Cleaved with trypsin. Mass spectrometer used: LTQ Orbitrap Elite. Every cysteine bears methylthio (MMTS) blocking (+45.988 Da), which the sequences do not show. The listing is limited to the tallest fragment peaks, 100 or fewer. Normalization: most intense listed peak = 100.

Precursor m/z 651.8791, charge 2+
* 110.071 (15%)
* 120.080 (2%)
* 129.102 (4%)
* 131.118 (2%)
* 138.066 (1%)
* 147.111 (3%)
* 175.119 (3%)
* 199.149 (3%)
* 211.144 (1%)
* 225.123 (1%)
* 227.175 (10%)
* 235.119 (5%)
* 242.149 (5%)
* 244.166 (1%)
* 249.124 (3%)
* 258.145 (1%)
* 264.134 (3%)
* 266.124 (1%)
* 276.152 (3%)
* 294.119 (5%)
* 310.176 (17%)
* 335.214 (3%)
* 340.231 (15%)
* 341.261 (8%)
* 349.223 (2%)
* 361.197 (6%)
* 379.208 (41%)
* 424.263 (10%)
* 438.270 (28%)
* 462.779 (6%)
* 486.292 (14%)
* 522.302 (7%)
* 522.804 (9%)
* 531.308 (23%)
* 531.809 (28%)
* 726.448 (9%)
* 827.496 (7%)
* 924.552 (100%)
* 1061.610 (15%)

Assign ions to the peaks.
y1 +R at 175.12, y6 at 726.45, y7 +T at 827.50, y8 +P at 924.55, y8++ at 462.78, y9 +H at 1061.61, y9++ at 531.31, b2 +LQ at 242.15, b3 +H at 379.21, y9-H2O++ at 522.30, b2-NH3 at 225.12, b3-H2O at 361.20, internal-LL at 227.18, internal-HP at 235.12, internal-QH at 266.12, immonium H at 110.07, y9-H2O++ isotope at 522.80, y9++ isotope at 531.81

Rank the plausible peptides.
LQHPTPVLLER (near certain, 99%)

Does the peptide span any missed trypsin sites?
Zero.

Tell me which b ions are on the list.
b2 and b3.

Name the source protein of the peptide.
SET domain-containing protein (POCTA_138.1.T1050052, A0A8S1WU67, Paramecium octaurelia), residues 79 to 89.